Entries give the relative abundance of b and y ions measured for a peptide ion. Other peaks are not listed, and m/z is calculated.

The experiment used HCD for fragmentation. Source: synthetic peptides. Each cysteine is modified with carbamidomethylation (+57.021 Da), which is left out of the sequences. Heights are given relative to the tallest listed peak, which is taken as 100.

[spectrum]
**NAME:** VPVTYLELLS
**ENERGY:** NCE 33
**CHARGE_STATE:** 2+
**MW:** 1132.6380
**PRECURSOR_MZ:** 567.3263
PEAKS
106.050  23 <y1>
197.128  16 <b2>
219.134  23 <y2>
296.197  4 <b3>
397.245  7 <b4>
560.308  18 <b5>
673.392  27 <b6>
802.435  100 <b7>
915.519  24 <b8>

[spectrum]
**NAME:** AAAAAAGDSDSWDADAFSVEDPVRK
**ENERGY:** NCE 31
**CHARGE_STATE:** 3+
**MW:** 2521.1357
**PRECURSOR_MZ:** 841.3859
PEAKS
143.081  46 <b2>
147.113  8 <y1>
214.119  100 <b3>
250.171  2 <y4²⁺>
285.156  73 <b4>
303.214  5 <y2>
356.193  51 <b5>
427.230  13 <b6>
484.251  2 <b7>
499.335  81 <y4>
599.278  3 <b8>
614.362  17 <y5>
667.341  4 <y12²⁺>
724.854  5 <y13²⁺>
743.405  24 <y6>
817.894  7 <y14²⁺>
842.473  14 <y7>
861.410  16 <y15²⁺>
918.924  12 <y16²⁺>
929.505  31 <y8>
962.440  16 <y17²⁺>
1019.953  9 <y18²⁺>
1048.464  40 <y19²⁺>
1076.573  17 <y9>
1083.982  46 <y20²⁺>
1119.501  26 <y21²⁺>
1147.611  19 <y10>
1155.019  11 <y22²⁺>
1190.538  3 <y23²⁺>
1262.638  15 <y11>
1333.675  18 <y12>
1448.702  18 <y13>
1634.781  4 <y14>
1721.813  3 <y15>

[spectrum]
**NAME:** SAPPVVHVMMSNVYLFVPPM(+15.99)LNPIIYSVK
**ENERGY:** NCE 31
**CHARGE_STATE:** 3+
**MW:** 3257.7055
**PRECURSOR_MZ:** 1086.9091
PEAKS
147.113  27 <y1>
159.076  3 <b2>
246.181  9 <y2>
256.129  6 <b3>
333.213  8 <y3>
496.277  18 <y4>
551.319  7 <b6>
609.361  8 <y5>
625.805  25 <b12²⁺>
645.860  17 <y11²⁺>
675.339  37 <b13²⁺>
688.378  13 <b7>
694.386  100 <y12²⁺>
756.871  15 <b14²⁺>
787.446  20 <b8>
819.497  45 <y7>
918.487  12 <b9>
933.540  14 <y8>
1046.625  9 <y9>
1049.527  9 <b10>
1136.559  6 <b11>
1250.602  12 <b12>
1290.713  11 <y11>
1349.670  26 <b13>
1354.704  16 <y23²⁺>
1387.765  99 <y12>
1512.734  16 <b14>
1625.818  8 <b15>
1772.886  6 <b16>
1871.955  9 <b17>

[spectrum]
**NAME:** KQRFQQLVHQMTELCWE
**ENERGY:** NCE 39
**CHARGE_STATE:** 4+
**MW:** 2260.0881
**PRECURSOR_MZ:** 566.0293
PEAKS
148.060  100 <y1>
334.140  17 <y2>
389.224  3 <b9³⁺>
408.727  2 <b6²⁺>
431.911  21 <b10³⁺>
465.269  5 <b7²⁺>
475.591  5 <b11³⁺>
509.273  6 <b12³⁺>
514.804  8 <b8²⁺>
552.288  7 <b13³⁺>
560.330  2 <b4>
583.333  38 <b9²⁺>
647.362  48 <b10²⁺>
688.389  2 <b5>
712.883  18 <b11²⁺>
763.406  14 <b12²⁺>
816.448  4 <b6>
827.928  39 <b13²⁺>
884.470  11 <b14²⁺>
929.532  8 <b7>
1028.600  19 <b8>
1165.659  6 <b9>

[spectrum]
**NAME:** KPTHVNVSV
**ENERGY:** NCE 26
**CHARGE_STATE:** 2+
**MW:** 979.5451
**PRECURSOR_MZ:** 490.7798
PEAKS
118.086  15 <y1>
205.118  64 <y2>
226.155  7 <b2>
304.187  6 <y3>
327.203  1 <b3>
339.190  49 <b6²⁺>
388.724  82 <b7²⁺>
432.240  100 <b8²⁺>
464.262  9 <b4>
517.298  2 <y5>
563.330  19 <b5>
654.357  4 <y6>
677.373  26 <b6>
755.405  4 <y7>
776.441  65 <b7>
852.457  11 <y8>
863.473  18 <b8>

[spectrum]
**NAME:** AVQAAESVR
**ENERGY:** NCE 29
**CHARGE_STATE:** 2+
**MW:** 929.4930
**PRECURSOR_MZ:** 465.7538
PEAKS
171.113  35 <b2>
175.119  13 <y1>
274.187  5 <y2>
281.153  9 <y5²⁺>
299.171  23 <b3>
361.219  34 <y3>
370.208  7 <b4>
380.701  12 <y7²⁺>
430.235  2 <y8²⁺>
441.246  1 <b5>
490.262  30 <y4>
561.299  59 <y5>
632.336  100 <y6>
760.395  76 <y7>

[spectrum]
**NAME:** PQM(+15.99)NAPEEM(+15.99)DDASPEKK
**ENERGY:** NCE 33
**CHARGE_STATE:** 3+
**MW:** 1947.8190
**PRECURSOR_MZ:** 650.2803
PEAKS
147.113  12 <y1>
226.119  25 <b2>
251.155  2 <y4²⁺>
275.208  25 <y2>
294.671  2 <y5²⁺>
330.190  3 <y6²⁺>
373.154  14 <b3>
387.703  6 <y7²⁺>
404.250  2 <y3>
445.217  6 <y8²⁺>
487.197  24 <b4>
501.303  42 <y4>
518.734  17 <y9²⁺>
558.234  100 <b5>
583.256  7 <y10²⁺>
588.335  27 <y5>
655.287  6 <b6>
659.372  32 <y6>
696.303  37 <y12²⁺>
731.822  6 <y13²⁺>
774.399  25 <y7>
784.329  21 <b7>
788.843  4 <y14²⁺>
862.361  7 <y15²⁺>
889.426  45 <y8>
913.372  14 <b8>
1036.462  14 <y9>
1165.504  7 <y10>
1294.547  4 <y11>
1391.599  5 <y12>

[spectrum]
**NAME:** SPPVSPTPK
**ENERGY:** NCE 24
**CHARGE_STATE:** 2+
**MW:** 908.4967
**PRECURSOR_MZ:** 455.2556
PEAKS
147.113  1 <y1>
185.092  38 <b2>
244.166  3 <y2>
282.145  3 <b3>
345.213  1 <y3>
363.213  25 <y7²⁺>
381.213  2 <b4>
411.740  32 <y8²⁺>
442.266  2 <y4>
468.245  1 <b5>
529.298  6 <y5>
628.366  6 <y6>
666.346  1 <b7>
725.419  100 <y7>
822.472  1 <y8>

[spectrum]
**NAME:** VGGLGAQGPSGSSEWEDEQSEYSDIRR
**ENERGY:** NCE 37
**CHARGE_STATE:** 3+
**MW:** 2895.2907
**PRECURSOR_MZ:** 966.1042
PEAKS
157.097  46 <b2>
175.119  91 <y1>
214.119  100 <b3>
222.656  16 <y3²⁺>
280.169  3 <y4²⁺>
323.685  2 <y5²⁺>
327.203  7 <b4>
331.220  5 <y2>
384.224  7 <b5>
405.217  8 <y6²⁺>
444.304  88 <y3>
455.261  10 <b6>
469.738  2 <y7²⁺>
513.254  8 <y8²⁺>
559.331  6 <y4>
577.283  9 <y9²⁺>
583.320  5 <b7>
640.341  2 <b8>
641.805  45 <y10²⁺>
646.363  7 <y5>
699.318  16 <y11²⁺>
763.840  9 <y12²⁺>
809.426  15 <y6>
856.879  31 <y13²⁺>
938.469  4 <y7>
964.917  15 <y15²⁺>
1025.501  7 <y8>
1036.943  28 <y17²⁺>
1080.459  18 <y18²⁺>
1128.986  52 <y19²⁺>
1153.560  7 <y9>
1157.496  96 <y20²⁺>
1221.526  8 <y21²⁺>
1257.044  13 <y22²⁺>
1282.602  30 <y10>
1285.555  28 <y23²⁺>
1370.608  3 <y25²⁺>
1397.629  5 <y11>
1399.118  2 <y26²⁺>
1712.751  2 <y13>